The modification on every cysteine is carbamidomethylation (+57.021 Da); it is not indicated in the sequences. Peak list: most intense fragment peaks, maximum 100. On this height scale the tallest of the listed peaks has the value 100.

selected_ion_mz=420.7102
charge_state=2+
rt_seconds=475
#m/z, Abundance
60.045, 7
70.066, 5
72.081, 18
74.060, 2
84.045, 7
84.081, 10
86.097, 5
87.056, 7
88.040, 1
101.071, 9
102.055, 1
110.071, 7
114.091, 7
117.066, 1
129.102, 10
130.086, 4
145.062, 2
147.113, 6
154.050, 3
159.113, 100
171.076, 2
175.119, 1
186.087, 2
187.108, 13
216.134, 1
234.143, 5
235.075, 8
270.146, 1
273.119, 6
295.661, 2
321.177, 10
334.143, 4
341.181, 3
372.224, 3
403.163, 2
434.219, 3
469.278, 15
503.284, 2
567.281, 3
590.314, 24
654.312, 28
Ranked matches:
  SVSM[Oxidation]VSSK (99%)
Molecular formula: C33H61N9O14S
Theoretical neutral mass: 839.4059 Da
Matched intensity: 73%
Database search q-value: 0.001
Taxon: Mytilus edulis
Order not fixed by the main ion series: S1-V2, M4-V5
Ions assigned: a(1) (60.045) | imm. V (72.081) | imm. K-NH3 (84.081) | y(1)-H2O (129.102) | y(1)-NH3 (130.086) | y(1) (147.113) | a(2) (159.113) | b(2) (187.108) | y(2)-H2O (216.134) | y(2) (234.143) | int SM[Oxidation] (235.075) | y(3) (321.177) | int VSM[Oxidation] (334.143) | b(4)-H2O (403.163) | y(5)-CH4SO (503.284) | y(5) (567.281) | y(6)-CH4SO (590.314) | y(6) (654.312)

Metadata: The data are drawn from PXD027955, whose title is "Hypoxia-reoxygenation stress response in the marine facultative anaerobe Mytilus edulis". Sample organism: Mytilus edulis. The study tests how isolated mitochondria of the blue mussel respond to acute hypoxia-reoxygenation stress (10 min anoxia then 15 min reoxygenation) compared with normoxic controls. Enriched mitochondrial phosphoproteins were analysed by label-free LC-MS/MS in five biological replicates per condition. Sample conditions: material: digestive gland mitochondria; extract: phosphoprotein enrichment; treatment: normoxic control. Proteolysis: trypsin. The measurements were made on Q Exactive.